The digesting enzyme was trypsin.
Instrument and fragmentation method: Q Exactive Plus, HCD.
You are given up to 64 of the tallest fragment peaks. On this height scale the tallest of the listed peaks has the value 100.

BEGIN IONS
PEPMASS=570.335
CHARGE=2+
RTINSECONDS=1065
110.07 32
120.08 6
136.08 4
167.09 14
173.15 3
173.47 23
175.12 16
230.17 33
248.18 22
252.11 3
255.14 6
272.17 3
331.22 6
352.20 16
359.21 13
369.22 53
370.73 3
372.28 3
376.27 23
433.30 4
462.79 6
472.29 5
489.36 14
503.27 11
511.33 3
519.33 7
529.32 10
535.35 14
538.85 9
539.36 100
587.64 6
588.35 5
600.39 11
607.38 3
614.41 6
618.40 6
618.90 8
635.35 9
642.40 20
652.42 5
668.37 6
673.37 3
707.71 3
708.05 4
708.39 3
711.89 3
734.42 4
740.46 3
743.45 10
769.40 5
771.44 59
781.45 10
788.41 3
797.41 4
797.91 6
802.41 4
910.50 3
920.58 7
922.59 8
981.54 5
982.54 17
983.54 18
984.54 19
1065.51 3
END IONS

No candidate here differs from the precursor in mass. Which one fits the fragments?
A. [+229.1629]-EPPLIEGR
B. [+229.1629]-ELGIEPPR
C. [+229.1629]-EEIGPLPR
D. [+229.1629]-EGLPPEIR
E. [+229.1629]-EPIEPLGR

B
Matched b and y fragment ions: 3 for A, 10 for B, 5 for C, 4 for D and 3 for E.

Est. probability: 99%
Fragment assignments: 175.12 = y1, 230.17 = whole tag, 255.14 = y2-NH3, 272.17 = y2, 331.22 = a1, 352.20 = y3-NH3, 359.21 = b1, 369.22 = y3, 472.29 = b2, 529.32 = b3, 614.41 = a4, 642.40 = b4, 668.37 = y6, 743.45 = a5, 771.44 = b5, 781.45 = y7